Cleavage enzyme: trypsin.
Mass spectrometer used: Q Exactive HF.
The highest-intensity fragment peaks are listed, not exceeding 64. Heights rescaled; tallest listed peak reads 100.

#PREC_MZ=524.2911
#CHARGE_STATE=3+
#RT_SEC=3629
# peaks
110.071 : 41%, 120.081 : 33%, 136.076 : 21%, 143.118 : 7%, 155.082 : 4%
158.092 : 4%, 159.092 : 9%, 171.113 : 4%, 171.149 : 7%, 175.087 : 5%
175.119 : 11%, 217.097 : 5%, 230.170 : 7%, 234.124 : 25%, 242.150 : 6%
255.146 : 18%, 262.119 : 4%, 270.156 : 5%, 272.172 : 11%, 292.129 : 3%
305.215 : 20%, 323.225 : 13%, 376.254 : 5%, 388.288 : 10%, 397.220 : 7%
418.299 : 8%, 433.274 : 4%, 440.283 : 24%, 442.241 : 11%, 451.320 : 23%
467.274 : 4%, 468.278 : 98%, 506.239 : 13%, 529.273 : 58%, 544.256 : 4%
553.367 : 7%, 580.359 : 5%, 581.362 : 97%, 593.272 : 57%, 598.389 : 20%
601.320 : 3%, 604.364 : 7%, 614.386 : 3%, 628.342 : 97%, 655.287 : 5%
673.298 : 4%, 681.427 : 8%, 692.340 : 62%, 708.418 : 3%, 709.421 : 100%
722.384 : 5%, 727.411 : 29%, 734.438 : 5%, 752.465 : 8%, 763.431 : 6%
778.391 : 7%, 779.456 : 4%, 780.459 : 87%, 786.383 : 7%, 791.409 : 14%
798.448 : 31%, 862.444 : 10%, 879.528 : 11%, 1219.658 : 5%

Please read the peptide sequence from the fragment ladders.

The precursor has m/z 524.2911 and charge 3+, which gives a neutral mass of 1569.851 Da.

y series from the C-terminal end, starting value H2O + H+ (19.018):
y1 175.119: +156.101 = R
y2 272.172: +97.053 = P
y4 506.239: +234.067 = a gap that could be M(+15.99) + S
y5 593.272: +87.033 = S
y6 692.340: +99.068 = V
y7 791.409: +99.069 = V
y8 862.444: +71.035 = A
Intact peptide (MH+) less the final y ion: 708.41 = an unresolved gap

The b series goes from the N-terminus, and its starting value is a proton (1.007):
b1 468.278: +467.271 = Y with the terminal +304.21
b2 581.362: +113.084 = L/I
b3 709.421: +128.059 = Q
b4 780.459: +71.038 = A
b5 879.528: +99.069 = V

From these steps alone: (tmtpro)-YLQAVVS[gap 234.067]PR. Each L may be isoleucine.

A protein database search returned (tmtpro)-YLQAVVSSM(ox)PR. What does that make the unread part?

SM(ox) accounts for the 234.067 gap (calc. 234.067).
The whole peptide comes to 1569.851 Da, against 1569.851 measured.

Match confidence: 99%
Matched peaks: immonium Y at 136.076, int(AV-CO) at 143.118, y1-NH3 at 158.092, int(AV) at 171.113, y1 at 175.119, int(LQ) at 242.150, y2-NH3 at 255.146, y2 at 272.172, intact tag at 305.215, a1 at 440.283, y4-CH4SO at 442.241, b1 at 468.278, y4 at 506.239, y5-CH4SO at 529.273, a2 at 553.367, b2 at 581.362, y5 at 593.272, y6-CH4SO at 628.342, a3 at 681.427, y6 at 692.340, b3 at 709.421, y7-CH4SO at 727.411, a4 at 752.465, b4-NH3 at 763.431, b4 at 780.459, y7 at 791.409, y8-CH4SO at 798.448, y8 at 862.444, b5 at 879.528